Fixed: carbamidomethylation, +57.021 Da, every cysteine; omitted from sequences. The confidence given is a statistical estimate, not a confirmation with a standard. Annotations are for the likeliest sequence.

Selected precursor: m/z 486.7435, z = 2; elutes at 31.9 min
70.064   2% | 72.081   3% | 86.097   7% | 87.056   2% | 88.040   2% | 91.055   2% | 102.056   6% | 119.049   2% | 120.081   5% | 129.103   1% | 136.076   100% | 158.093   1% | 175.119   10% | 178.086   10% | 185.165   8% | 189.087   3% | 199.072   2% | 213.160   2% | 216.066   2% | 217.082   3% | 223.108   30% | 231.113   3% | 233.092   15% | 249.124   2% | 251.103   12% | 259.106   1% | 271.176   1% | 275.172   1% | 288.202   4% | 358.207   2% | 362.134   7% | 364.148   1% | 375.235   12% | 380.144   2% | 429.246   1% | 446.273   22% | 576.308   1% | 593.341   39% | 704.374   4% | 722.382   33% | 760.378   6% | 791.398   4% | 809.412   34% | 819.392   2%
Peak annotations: {"y1": 175.119, "y2": 288.202, "y3": 375.235, "y4": 446.273, "y5": 593.341, "y6": 722.382, "y7": 809.412, "b2": 251.103, "b3": 380.144, "y1-17": 158.093, "y2-17": 271.176, "y3-17": 358.207, "y4-17": 429.246, "y5-17": 576.308, "y6-18": 704.374, "y7-18": 791.398, "b2-18": 233.092, "b3-18": 362.134, "a2": 223.108, "int. SE-28": 189.087, "int. SE-18": 199.072, "int. SE": 217.082, "int. SEF": 364.148, "immonium L/I": 86.097, "immonium E": 102.056, "immonium F": 120.081, "immonium Y": 136.076}
Proposed peptides:
#1 YSEFASLR, high, 99%
Modified residues: none; Calculated monoisotopic mass: 971.4712 Da; Precursor mass error: +1.2 ppm; Explained intensity: 88%; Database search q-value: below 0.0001; Source protein: PX domain-containing protein (SMACR_00076, A0A8S8ZIT5); Location: 144-151; Organism: Sordaria macrospora; Order not fixed by the main ion series: none

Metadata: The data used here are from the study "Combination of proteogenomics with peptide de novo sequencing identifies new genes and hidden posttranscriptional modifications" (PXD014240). Organism: Sordaria macrospora. Recorded for this sample: strain: R19027 (wild type); genotype: wild type; genome: PRJNA391581; material: mycelium; time: 7 days; medium: BMM liquid medium; method: trypsin digestion, pH 8. Proteins were subjected to digestion with trypsin.